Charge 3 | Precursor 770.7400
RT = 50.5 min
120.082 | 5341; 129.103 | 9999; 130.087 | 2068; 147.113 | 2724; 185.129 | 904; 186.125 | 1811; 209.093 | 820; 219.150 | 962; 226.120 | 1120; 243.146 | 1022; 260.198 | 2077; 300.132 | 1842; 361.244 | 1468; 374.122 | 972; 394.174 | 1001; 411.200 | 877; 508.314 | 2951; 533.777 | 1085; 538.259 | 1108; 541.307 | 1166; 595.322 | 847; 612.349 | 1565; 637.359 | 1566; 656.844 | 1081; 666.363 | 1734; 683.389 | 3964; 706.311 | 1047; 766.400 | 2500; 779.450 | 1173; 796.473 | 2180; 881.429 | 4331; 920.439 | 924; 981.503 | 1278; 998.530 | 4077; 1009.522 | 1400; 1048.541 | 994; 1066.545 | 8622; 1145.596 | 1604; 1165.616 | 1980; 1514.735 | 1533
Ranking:
1. KNGQLAAISDFVGKDEEFTLK (prob. 0.99)
Modifications: none
Molecular formula: C103H164N26O34
Precursor error: +3.4 ppm
Source protein: Fascin-2 (FSCN2, O14926)
Location: 357-377
Measured neutral mass: 2309.198 Da
Residues whose order the peaks leave open: K1-N2, G3-L5, S9-D10
Assignments: 120.082: F immonium, 129.103: y1-H2O+, 130.087: y1-NH3+, 147.113: y1+, 185.129: internal LA, 186.125: internal GK, 226.120: b2-NH3+, 243.146: b2+, 260.198: y2+, 300.132: internal NGQ, 361.244: y3+, 374.122: internal DEE, 411.200: b4-NH3+, 508.314: y4+, 533.777: y9++, 541.307: b5+, 595.322: b6-NH3+, 612.349: b6+, 637.359: y5+, 656.844: y11++, 666.363: b7-NH3+, 683.389: b7+, 766.400: y6+, 779.450: b8-NH3+, 796.473: b8+, 881.429: y7+, 981.503: b10-NH3+, 998.530: b10+, 1009.522: y8+, 1048.541: y9-H2O+, 1066.545: y9+, 1145.596: b11+, 1165.616: y10+, 1514.735: y13+

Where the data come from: Taxonomy: Homo sapiens. Enzymatic digestion was performed using trypsin. Fragmentation | HCD.